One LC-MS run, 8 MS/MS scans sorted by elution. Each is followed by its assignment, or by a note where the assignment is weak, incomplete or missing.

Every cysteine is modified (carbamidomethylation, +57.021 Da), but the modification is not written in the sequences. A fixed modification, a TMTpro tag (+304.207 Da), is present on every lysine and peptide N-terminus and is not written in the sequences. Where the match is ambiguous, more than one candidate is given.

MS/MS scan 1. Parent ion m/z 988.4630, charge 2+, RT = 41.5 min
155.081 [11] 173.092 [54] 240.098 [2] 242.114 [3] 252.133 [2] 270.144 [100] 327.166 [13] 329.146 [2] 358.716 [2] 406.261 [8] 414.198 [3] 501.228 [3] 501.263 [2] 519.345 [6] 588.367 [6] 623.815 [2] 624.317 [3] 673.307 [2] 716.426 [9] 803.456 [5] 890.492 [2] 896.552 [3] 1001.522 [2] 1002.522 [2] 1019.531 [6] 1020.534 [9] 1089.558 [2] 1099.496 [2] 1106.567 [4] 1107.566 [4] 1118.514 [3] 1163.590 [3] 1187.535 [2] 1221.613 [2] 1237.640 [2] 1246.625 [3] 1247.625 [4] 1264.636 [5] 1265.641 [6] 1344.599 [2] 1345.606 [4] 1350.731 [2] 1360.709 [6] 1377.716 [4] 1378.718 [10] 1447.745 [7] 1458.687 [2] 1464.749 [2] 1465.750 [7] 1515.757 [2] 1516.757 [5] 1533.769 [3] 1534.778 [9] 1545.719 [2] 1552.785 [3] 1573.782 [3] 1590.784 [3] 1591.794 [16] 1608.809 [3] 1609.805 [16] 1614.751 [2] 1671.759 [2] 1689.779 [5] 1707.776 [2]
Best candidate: TLS(+79.97)QSSESGTLSSGPPG
Certainty: 0.95
Molecular formula: C72[13C]7H132N19[15N]2O35P; Theoretical neutral mass: 1974.9108 Da; Error: +0.3 ppm; Cleavages seen: 7 of 16; Specificity: one end was not made by the enzyme
Ions assigned:
m/z 173.092: y2
m/z 270.144: y3
m/z 327.166: y4
m/z 414.198: y5
m/z 501.228: y6
m/z 406.261: b1
m/z 519.345: b2
m/z 155.081: y2-H2O
m/z 252.133: y3-H2O
m/z 588.367: b3-H3PO4
m/z 716.426: b4-H3PO4
m/z 803.456: b5-H3PO4
m/z 890.492: b6-H3PO4
m/z 1019.531: b7-H3PO4
m/z 1099.496: b7-H2O
m/z 1106.567: b8-H3PO4
m/z 1163.590: b9-H3PO4
m/z 1264.636: b10-H3PO4
m/z 1344.599: b10-H2O
m/z 1377.716: b11-H3PO4
m/z 1464.749: b12-H3PO4
m/z 1608.809: b14-H3PO4
m/z 242.114: internal SGP
m/z 329.146: internal SSGP
m/z 1107.566: b8-H3PO4 iso1
m/z 1265.641: b10-H3PO4 iso1

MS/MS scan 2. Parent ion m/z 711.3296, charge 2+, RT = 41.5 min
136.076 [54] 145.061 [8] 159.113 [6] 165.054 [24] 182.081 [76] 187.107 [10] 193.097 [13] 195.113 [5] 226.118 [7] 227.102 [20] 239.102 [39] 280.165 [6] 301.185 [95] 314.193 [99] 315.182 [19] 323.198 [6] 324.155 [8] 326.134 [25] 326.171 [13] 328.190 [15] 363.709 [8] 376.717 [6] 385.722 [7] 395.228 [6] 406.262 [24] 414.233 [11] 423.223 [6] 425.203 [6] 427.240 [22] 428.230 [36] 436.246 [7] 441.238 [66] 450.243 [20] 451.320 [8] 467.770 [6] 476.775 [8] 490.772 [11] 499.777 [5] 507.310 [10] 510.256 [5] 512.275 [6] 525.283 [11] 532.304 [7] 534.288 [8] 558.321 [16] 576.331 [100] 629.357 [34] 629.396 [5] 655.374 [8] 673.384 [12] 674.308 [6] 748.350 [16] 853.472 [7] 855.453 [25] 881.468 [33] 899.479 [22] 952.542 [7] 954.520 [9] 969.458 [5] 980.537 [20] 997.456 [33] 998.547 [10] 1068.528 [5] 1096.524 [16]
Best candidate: TTS(+79.97)PPEVSGY
Certainty: 0.99
Molecular formula: C53[13C]7H94N11[15N]2O24P; Theoretical neutral mass: 1420.6448 Da; Error: -0.1 ppm; Cleavages seen: 7 of 9; Specificity: one end was not made by the enzyme
Ions assigned:
m/z 182.081: y1
m/z 239.102: y2
m/z 326.134: y3
m/z 425.203: y4
m/z 748.350: y7
m/z 406.262: b1
m/z 507.310: b2
m/z 674.308: b3
m/z 997.456: b6
m/z 1096.524: b7
m/z 576.331: b3-H3PO4
m/z 673.384: b4-H3PO4
m/z 899.479: b6-H3PO4
m/z 998.547: b7-H3PO4
m/z 969.458: a6
m/z 1068.528: a7
m/z 324.155: internal PPE
m/z 326.171: internal PEV
m/z 423.223: internal PPEV
m/z 510.256: internal PPEVS
m/z 136.076: imm. Y

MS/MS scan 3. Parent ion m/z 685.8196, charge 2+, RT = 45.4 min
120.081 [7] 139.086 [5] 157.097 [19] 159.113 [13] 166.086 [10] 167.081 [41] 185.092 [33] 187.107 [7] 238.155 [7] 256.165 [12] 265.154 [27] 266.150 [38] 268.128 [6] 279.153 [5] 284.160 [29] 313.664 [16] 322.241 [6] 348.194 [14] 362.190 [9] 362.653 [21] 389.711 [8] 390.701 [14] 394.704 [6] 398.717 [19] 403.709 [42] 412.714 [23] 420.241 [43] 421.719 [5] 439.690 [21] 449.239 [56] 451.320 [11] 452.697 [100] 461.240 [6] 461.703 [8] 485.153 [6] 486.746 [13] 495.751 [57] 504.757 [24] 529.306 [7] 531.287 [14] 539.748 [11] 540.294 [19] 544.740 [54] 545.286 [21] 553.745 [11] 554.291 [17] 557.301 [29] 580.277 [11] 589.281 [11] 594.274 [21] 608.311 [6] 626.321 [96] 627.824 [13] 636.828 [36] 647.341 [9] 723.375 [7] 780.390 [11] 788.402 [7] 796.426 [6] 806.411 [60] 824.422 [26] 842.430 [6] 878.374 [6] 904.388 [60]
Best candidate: DHS(+79.97)PTPSVF
Certainty: 0.99
Molecular formula: C52[13C]7H89N12[15N]2O21P; Theoretical neutral mass: 1369.6240 Da; Error: +0.5 ppm; Cleavages seen: 6 of 8; Specificity: one end was not made by the enzyme
Ions assigned:
m/z 166.086: y1
m/z 265.154: y2
m/z 449.239: y4
m/z 647.341: y6
m/z 420.241: b1
m/z 557.301: b2
m/z 461.703: b5++
m/z 553.745: b7++
m/z 626.321: b3-H3PO4
m/z 723.375: b4-H3PO4
m/z 362.190: b4-H3PO4++
m/z 824.422: b5-H3PO4
m/z 904.388: b5-H2O
m/z 412.714: b5-H3PO4++
m/z 452.697: b5-H2O++
m/z 461.240: b6-H3PO4++
m/z 504.757: b7-H3PO4++
m/z 544.740: b7-H2O++
m/z 554.291: b8-H3PO4++
m/z 594.274: b8-H2O++
m/z 529.306: a2
m/z 636.828: precursor-H3PO4++
m/z 157.097: internal PS-CO
m/z 159.113: internal SV-CO
m/z 167.081: internal PS-H2O
m/z 185.092: internal PS
m/z 187.107: internal SV
m/z 266.150: internal PSV-H2O
m/z 284.160: internal PSV
m/z 120.081: imm. F

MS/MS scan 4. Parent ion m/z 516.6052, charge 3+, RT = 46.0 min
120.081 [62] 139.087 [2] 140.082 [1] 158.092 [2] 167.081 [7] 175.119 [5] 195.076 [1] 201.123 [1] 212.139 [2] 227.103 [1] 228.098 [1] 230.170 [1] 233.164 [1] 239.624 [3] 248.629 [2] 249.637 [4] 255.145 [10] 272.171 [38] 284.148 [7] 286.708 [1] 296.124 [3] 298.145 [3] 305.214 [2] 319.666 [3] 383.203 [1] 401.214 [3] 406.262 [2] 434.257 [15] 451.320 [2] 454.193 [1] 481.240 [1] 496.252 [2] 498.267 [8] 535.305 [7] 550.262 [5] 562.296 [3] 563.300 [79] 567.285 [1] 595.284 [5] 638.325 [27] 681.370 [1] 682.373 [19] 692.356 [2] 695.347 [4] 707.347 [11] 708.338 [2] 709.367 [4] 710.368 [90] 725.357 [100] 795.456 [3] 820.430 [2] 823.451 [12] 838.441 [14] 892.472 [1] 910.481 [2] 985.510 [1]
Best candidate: EEFLSAS(-18.01)PEPR
Certainty: 0.90
Molecular formula: C63[13C]7H107N15[15N]2O22; Theoretical neutral mass: 1546.7952 Da; Error: -0.9 ppm; Cleavages seen: 10 of 10
Ions assigned:
m/z 175.119: y1
m/z 272.171: y2
m/z 401.214: y3
m/z 498.267: y4
m/z 249.637: y4++
m/z 567.285: y5
m/z 284.148: y5++
m/z 638.325: y6
m/z 319.666: y6++
m/z 725.357: y7
m/z 838.441: y8
m/z 985.510: y9
m/z 434.257: b1
m/z 563.300: b2
m/z 710.368: b3
m/z 823.451: b4
m/z 910.481: b5
m/z 158.092: y1-NH3
m/z 255.145: y2-NH3
m/z 383.203: y3-H2O
m/z 481.240: y4-NH3
m/z 550.262: y5-NH3
m/z 707.347: y7-H2O
m/z 820.430: y8-H2O
m/z 692.356: b3-H2O
m/z 892.472: b5-H2O
m/z 406.262: a1
m/z 535.305: a2
m/z 682.373: a3
m/z 795.456: a4
m/z 139.087: internal S(-18.01)P-CO
m/z 167.081: internal S(-18.01)P
m/z 201.123: internal LS
m/z 227.103: internal PE
m/z 228.098: internal SAS(-18.01)
m/z 296.124: internal S(-18.01)PE
m/z 120.081: imm. F
m/z 305.214: whole tag

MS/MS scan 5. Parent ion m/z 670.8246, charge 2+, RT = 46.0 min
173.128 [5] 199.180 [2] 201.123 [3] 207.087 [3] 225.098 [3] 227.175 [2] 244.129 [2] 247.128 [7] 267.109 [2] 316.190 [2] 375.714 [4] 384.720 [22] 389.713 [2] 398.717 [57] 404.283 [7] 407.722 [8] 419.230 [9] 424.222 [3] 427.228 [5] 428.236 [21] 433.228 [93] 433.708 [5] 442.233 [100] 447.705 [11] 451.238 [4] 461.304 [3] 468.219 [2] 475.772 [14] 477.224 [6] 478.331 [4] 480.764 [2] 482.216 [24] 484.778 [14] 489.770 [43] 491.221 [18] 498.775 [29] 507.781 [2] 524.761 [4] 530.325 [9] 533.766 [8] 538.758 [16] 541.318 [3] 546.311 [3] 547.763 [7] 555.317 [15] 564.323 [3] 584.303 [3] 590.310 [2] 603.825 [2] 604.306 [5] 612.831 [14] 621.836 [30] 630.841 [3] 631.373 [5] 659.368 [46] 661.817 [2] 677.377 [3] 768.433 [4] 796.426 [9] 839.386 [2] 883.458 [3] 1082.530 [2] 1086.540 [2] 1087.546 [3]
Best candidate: VGS(+79.97)EHSLLD
Certainty: 0.99
Molecular formula: C48[13C]7H91N12[15N]2O22P; Theoretical neutral mass: 1339.6346 Da; Error: +0.1 ppm; Cleavages seen: 7 of 8; Specificity: one end was not made by the enzyme
Ions assigned:
m/z 247.128: y2
m/z 584.303: y5
m/z 404.283: b1
m/z 461.304: b2
m/z 447.705: b5++
m/z 491.221: b6++
m/z 547.763: b7++
m/z 604.306: b8++
m/z 839.386: y8-H3PO4
m/z 530.325: b3-H3PO4
m/z 659.368: b4-H3PO4
m/z 796.426: b5-H3PO4
m/z 398.717: b5-H3PO4++
m/z 883.458: b6-H3PO4
m/z 442.233: b6-H3PO4++
m/z 482.216: b6-H2O++
m/z 498.775: b7-H3PO4++
m/z 538.758: b7-H2O++
m/z 555.317: b8-H3PO4++
m/z 621.836: precursor-H3PO4++
m/z 661.817: precursor-H2O++
m/z 173.128: internal SL-CO
m/z 199.180: internal LL-CO
m/z 201.123: internal SL
m/z 207.087: internal HS-H2O
m/z 225.098: internal HS
m/z 227.175: internal LL
m/z 267.109: internal EH

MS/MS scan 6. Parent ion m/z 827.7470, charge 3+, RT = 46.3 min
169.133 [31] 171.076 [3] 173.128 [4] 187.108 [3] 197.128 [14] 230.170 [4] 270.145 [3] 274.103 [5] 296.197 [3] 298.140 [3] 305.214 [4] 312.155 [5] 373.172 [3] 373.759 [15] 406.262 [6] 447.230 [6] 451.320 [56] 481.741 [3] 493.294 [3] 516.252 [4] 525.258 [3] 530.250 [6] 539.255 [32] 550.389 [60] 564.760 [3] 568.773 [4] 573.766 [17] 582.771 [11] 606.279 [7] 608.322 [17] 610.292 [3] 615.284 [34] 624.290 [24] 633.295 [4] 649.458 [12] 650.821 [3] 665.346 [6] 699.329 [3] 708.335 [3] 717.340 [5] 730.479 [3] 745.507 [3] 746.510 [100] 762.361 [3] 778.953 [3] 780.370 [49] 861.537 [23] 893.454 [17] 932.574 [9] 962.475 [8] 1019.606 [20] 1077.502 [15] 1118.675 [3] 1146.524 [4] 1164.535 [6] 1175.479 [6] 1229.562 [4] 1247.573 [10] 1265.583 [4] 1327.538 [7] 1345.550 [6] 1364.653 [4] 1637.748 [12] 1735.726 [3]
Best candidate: TSN(+0.98)GDLS(+79.97)DSTVSADPVVK
Certainty: 0.90
Molecular formula: C89[13C]14H172N21[15N]4O42P; Theoretical neutral mass: 2480.2180 Da; Error: +0.5 ppm; Cleavages seen: 15 of 17
Ions assigned:
m/z 451.320: y1
m/z 550.389: y2
m/z 649.458: y3
m/z 746.510: y4
m/z 373.759: y4++
m/z 861.537: y5
m/z 932.574: y6
m/z 1019.606: y7
m/z 1118.675: y8
m/z 406.262: b1
m/z 493.294: b2
m/z 608.322: b3
m/z 665.346: b4
m/z 780.370: b5
m/z 893.454: b6
m/z 1175.479: b8
m/z 1735.726: b14
m/z 762.361: b5-H2O
m/z 962.475: b7-H3PO4
m/z 1077.502: b8-H3PO4
m/z 1164.535: b9-H3PO4
m/z 1265.583: b10-H3PO4
m/z 1345.550: b10-H2O
m/z 1364.653: b11-H3PO4
m/z 1637.748: b14-H3PO4
m/z 169.133: internal PV-CO
m/z 187.108: internal VS
m/z 197.128: internal PV
m/z 274.103: internal SAD
m/z 296.197: internal PVV
m/z 312.155: internal DPV
m/z 373.172: internal VSAD
m/z 305.214: whole tag

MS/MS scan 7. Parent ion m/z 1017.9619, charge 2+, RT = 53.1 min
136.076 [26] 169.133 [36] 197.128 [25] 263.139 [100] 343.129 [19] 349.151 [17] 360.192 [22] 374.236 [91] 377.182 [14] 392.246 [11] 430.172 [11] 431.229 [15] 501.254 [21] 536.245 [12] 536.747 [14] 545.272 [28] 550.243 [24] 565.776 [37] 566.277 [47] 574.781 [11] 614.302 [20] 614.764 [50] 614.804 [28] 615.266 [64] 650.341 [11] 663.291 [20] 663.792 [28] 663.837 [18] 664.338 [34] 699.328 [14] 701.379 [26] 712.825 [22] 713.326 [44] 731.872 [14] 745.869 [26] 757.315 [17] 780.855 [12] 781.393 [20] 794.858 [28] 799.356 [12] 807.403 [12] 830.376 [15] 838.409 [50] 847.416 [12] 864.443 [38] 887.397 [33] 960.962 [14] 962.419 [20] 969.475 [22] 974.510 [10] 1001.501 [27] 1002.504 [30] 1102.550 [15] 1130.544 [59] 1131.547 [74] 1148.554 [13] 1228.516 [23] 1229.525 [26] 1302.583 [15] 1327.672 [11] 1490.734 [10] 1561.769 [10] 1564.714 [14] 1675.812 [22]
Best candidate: S(+79.97)PTEYHEPVYANPF
Certainty: 0.75
Close rivals: SPT(+79.97)EYHEPVYANPF (0.20)
The fragments leave the site open.
Ions assigned (best match):
m/z 263.139: y2
m/z 377.182: y3
m/z 807.403: y7
m/z 799.356: b4
m/z 962.419: b5
m/z 1228.516: b7
m/z 614.764: b7++
m/z 663.291: b8++
m/z 712.825: b9++
m/z 701.379: b4-H3PO4
m/z 864.443: b5-H3PO4
m/z 1001.501: b6-H3PO4
m/z 1130.544: b7-H3PO4
m/z 565.776: b7-H3PO4++
m/z 614.302: b8-H3PO4++
m/z 663.837: b9-H3PO4++
m/z 349.151: internal YAN
m/z 360.192: internal PVY
m/z 430.172: internal EYH
m/z 431.229: internal PVYA
m/z 545.272: internal PVYAN
m/z 757.315: internal PTEYHE
m/z 136.076: imm. Y
m/z 566.277: b7-H3PO4++ iso1
m/z 614.804: b8-H3PO4++ iso1
m/z 615.266: b7++ iso1
m/z 663.792: b8++ iso1
m/z 1002.504: b6-H3PO4 iso1
m/z 1131.547: b7-H3PO4 iso1
m/z 1229.525: b7 iso1

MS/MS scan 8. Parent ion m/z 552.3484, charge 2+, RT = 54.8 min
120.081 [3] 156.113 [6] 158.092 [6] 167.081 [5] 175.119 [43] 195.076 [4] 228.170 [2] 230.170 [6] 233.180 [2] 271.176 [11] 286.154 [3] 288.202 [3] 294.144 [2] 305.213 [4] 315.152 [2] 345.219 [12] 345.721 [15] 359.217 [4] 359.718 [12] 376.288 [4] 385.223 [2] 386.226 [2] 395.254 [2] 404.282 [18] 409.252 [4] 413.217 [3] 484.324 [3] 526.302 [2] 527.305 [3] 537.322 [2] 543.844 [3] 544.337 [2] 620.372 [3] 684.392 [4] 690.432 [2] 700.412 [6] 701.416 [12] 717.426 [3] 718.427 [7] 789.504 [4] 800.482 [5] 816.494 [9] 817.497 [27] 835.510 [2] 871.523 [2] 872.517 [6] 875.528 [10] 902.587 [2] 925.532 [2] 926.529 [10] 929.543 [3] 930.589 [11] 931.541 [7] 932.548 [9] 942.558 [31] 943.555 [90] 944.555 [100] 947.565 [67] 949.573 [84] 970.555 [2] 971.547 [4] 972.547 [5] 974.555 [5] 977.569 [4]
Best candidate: VFS(-18.01)PVIR
Certainty: 0.90
Molecular formula: C47[13C]7H87N11[15N]2O11; Theoretical neutral mass: 1102.6824 Da; Error: -0.1 ppm; Cleavages seen: 5 of 6
Ions assigned:
m/z 175.119: y1
m/z 288.202: y2
m/z 484.324: y4
m/z 700.412: y6
m/z 404.282: b1
m/z 620.372: b3
m/z 717.426: b4
m/z 816.494: b5
m/z 158.092: y1-NH3
m/z 271.176: y2-NH3
m/z 376.288: a1
m/z 120.081: imm. F
m/z 305.213: whole tag

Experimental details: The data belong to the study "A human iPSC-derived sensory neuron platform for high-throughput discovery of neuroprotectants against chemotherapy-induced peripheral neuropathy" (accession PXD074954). Taxon: Homo sapiens. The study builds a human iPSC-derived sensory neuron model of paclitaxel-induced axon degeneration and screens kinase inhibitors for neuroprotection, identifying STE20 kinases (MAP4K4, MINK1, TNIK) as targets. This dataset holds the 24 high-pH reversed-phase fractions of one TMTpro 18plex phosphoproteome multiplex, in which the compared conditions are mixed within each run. Experimental condition: run type: fraction series; extract: Fe-NTA phosphopeptide enrichment; fraction: 19. Peptides were produced with trypsin as the protease. The instrument in this experiment was Orbitrap Ascend; ions were fragmented by HCD.